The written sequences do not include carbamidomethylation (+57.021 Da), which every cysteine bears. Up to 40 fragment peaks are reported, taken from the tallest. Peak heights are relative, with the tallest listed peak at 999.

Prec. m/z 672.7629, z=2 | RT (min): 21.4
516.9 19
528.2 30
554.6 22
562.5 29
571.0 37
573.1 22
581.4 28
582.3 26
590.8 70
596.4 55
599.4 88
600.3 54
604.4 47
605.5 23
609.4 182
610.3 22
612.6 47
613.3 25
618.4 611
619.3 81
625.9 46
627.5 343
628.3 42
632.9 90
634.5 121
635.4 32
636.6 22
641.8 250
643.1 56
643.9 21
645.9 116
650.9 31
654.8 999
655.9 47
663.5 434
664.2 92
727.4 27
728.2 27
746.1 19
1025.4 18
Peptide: unassigned
Observed mass: 1343.511 Da

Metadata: The sample material stems from Mycobacterium tuberculosis variant bovis BCG. Conditions of this sample: strain: BCG; material: membrane vesicles; extract: SDS-PAGE in-gel tryptic digest. The peptides come from proteins digested with trypsin. The experiment used LTQ Orbitrap Velos Pro as its mass spectrometer. Fragment masses are of low resolution, good to about 0.5 m/z.